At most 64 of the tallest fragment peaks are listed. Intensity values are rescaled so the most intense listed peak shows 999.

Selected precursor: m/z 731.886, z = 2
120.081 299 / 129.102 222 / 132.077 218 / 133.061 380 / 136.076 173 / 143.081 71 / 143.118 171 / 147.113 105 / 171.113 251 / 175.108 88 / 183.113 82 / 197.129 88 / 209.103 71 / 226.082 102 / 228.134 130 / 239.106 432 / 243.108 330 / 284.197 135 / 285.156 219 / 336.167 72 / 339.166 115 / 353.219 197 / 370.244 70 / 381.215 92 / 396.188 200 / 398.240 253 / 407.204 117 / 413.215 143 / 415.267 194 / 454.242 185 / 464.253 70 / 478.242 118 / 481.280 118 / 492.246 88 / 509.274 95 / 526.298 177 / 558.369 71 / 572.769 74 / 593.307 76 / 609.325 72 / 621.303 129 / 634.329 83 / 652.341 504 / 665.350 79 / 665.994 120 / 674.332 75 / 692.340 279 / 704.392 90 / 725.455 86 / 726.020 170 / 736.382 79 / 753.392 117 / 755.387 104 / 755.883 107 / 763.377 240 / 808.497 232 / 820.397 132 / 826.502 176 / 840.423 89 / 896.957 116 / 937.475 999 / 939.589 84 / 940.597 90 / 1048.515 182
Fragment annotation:
* 175.11 = y2
* 454.24 = y5
* 652.34 = y7
* 753.39 = y8
* 840.42 = y9
* 937.48 = y10
* 171.11 = b2
* 284.20 = b3
* 398.24 = b4
* 526.30 = b5
* 228.13 = y3-H2O
* 634.33 = y7-H2O
* 1048.52 = y11-NH3
* 381.22 = b4-NH3
* 509.27 = b5-NH3
* 143.12 = a2
* 370.24 = a4
* 285.16 = internal-GLN
* 336.17 = internal-PTH
* 407.20 = internal-PTHA
* 413.22 = internal-GLNQ
* 478.24 = internal-PTHAA
* 621.30 = internal-PSTPTH
Call: IGLNQPSTPTHAAGV
Assignment confidence: 99%
PTMs: none
Elemental formula: C63H103N19O21
Theoretical neutral mass: 1461.7576 Da
Intensity explained: 42%
Backbone bonds with an ion: 9 of 14
Taxon: Homo sapiens
Neutral mass: 1461.757 Da
Cleavage: one end was not made by the enzyme

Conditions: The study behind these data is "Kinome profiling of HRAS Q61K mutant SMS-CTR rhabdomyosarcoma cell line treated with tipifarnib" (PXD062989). Organism: Homo sapiens. Sample details: strain: SMS-CTR; material: rhabdomyosarcoma cell line; genotype: HRAS Q61K mutant; extract: multiplexed kinase inhibitor bead enrichment. Peptides were produced with trypsin as the protease. Instrument and fragmentation method: Q Exactive HF, HCD.